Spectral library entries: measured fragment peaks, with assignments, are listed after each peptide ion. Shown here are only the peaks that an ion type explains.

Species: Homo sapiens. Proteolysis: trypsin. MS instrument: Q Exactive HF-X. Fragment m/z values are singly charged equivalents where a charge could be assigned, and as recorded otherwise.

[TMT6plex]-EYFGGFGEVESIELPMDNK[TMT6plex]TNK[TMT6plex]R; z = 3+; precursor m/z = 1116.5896
3347.766 [999] "parent"
1218.771 [642] "y6"
1561.891 [581] "y9"
230.171 [392] "intact tag"
359.214 [321] "b1"
522.277 [234] "b2"
1674.976 [217] "y10"
930.459 [196] "b6"
987.480 [180] "b7"
783.390 [165] "b5"
669.346 [144] "b3"
1215.592 [140] "b9"
331.219 [128] "a1"
1544.869 [120] "y9-NH3"
1201.745 [116] "y6-NH3"
175.119 [109] "y1"
1344.634 [101] "b10"
120.081 [92] "imm F"
726.368 [89] "b4"
1804.017 [85] "y11"
2004.134 [84] "y13"
1673.793 [81] "b13"
2679.423 [77] "y20"
494.283 [74] "a2"
1431.664 [67] "b11"
902.462 [61] "a6"
641.352 [59] "a3"
187.072 [53] "int(GE)"
1333.801 [51] "y7"
102.055 [42] "imm E"
2989.557 [42] "y22"
1786.864 [41] "b14"
2418.315 [41] "y17"
201.124 [39] "int(SI)"
1413.643 [38] "b11-H2O"
1104.726 [35] "y5"
229.119 [33] "int(EV)"
1917.099 [32] "y12"
747.470 [32] "y4"
2826.488 [30] "y21"
1657.951 [29] "y10-NH3"
2133.181 [29] "y14"
532.379 [28] "y2"
173.129 [27] "int(SI-CO)"
646.422 [27] "y3"
1316.774 [26] "y7-NH3"
Match probability: 0.99

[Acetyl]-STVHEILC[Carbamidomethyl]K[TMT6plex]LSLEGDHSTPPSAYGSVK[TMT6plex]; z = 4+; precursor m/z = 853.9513
1134.639 [999] "y9"
110.072 [850] "imm H"
230.171 [799] "intact tag"
376.277 [763] "y1"
619.399 [398] "y4"
1037.587 [309] "y8"
596.269 [250] "b5"
475.345 [218] "y2"
782.463 [217] "y5"
467.226 [200] "b4"
213.088 [199] "b2-H2O"
136.076 [190] "imm Y"
940.533 [126] "y7"
977.515 [120] "b15 2+"
256.131 [105] "int(PSA)"
709.355 [96] "b6"
1452.811 [88] "b10"
2160.097 [86] "b17-H2O"
238.119 [83] "int(PSA-H2O)"
353.183 [80] "int(PPSA)"
282.145 [80] "int(PPS)"
312.156 [76] "b3-H2O"
2573.332 [74] "y20-H2O"
231.098 [72] "b2"
Match probability: 0.99